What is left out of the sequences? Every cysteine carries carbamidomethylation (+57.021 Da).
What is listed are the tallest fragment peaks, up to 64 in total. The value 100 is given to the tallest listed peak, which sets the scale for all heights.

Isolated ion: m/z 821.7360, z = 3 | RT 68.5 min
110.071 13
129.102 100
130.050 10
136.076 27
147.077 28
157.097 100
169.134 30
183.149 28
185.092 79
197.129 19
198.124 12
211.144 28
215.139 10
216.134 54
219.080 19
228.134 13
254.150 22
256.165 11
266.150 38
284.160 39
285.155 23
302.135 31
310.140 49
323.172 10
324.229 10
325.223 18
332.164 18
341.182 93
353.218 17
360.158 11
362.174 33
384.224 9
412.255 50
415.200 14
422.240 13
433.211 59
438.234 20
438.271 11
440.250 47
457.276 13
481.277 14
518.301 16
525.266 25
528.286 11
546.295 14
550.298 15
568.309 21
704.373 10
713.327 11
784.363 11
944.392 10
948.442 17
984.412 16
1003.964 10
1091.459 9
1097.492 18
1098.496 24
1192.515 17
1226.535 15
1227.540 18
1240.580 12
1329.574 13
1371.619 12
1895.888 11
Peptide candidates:
  SPVGVQPILNEHTFCAGMSKYQ, probability 99%
Modified residues: only the fixed ones | Chemical formula: C108H167N29O33S2 | Calculated monoisotopic mass: 2462.1723 Da | Precursor error: +5.6 ppm | Matched intensity: 71% | Cleavages seen: 15 of 21 | Protein: Haptoglobin (HP, P00738) | Protein positions: 326-347 | Protein's organism: Homo sapiens | Order not fixed by the main ion series: S1-P2, P7-E11, G17-M18
What each peak is:
mz,ion
110.071,immonium H
130.050,y1-NH3
136.076,immonium Y
147.077,y1
157.097,a2
169.134,int(PV-CO)
183.149,int(PI-CO)
185.092,b2
197.129,int(PV)
198.124,int(SK-H2O)
211.144,int(PI)
216.134,int(SK)
219.080,int(MS)
228.134,int(VQ)
254.150,int(PVG)
256.165,a3
266.150,b3-H2O
284.160,b3
285.155,int(GVQ)
310.140,y2
323.172,b4-H2O
324.229,int(PIL)
341.182,b4
353.218,int(PVGV)
384.224,int(VGVQ)
412.255,a5
422.240,b5-H2O
438.234,y3
438.271,int(VQPI)
440.250,b5
481.277,int(PVGVQ)
525.266,y4
550.298,b6-H2O
568.309,b6
704.373,int(PILNEH)
713.327,y6
784.363,y7
944.392,y8
948.442,y16(2+)
1003.964,y17-NH3(2+)
1091.459,y9
1192.515,y10
1329.574,y11
1895.888,y16

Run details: This one is from Homo sapiens. Fragmentation method: HCD.